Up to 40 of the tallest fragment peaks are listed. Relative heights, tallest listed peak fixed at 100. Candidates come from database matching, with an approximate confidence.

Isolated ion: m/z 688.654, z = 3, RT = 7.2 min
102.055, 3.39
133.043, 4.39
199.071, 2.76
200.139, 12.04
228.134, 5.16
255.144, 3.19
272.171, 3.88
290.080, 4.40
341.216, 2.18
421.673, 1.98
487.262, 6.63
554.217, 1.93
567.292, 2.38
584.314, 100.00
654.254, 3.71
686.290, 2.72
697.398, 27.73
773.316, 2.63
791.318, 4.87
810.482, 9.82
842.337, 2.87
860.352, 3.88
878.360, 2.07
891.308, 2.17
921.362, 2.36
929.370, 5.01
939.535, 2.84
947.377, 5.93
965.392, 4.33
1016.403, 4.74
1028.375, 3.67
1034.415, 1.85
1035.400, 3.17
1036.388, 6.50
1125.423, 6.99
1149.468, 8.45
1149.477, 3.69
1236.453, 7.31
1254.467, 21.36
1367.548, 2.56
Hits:
1) EPHPQDSSSC[Carbamidomethyl]EILPSQPR (99%)
Modifications: carbamidomethylation on C10
Elemental formula: C85H134N26O32S
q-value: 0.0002
Fragment ions: 272.171 = y2+, 487.262 = y4+, 584.314 = y5+, 697.398 = y6+, 810.482 = y7+, 878.360 = b8+, 965.392 = b9+, 1125.423 = b10+, 1254.467 = b11+, 1367.548 = b12+, 255.144 = y2-NH3+, 567.292 = y5-NH3+, 686.290 = b6-H2O+, 773.316 = b7-H2O+, 860.352 = b8-H2O+, 947.377 = b9-H2O+, 1236.453 = b11-H2O+, 102.055 = a1+, 290.080 = int. C[Carbamidomethyl]E, 133.043 = Imm-C(cam)

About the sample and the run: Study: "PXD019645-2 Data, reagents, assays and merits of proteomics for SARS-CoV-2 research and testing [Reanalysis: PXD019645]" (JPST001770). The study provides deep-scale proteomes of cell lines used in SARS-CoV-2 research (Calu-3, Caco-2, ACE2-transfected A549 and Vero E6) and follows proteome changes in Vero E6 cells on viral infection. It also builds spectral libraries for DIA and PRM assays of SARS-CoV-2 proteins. Cleaved with trypsin. Data were collected on Orbitrap Fusion Lumos.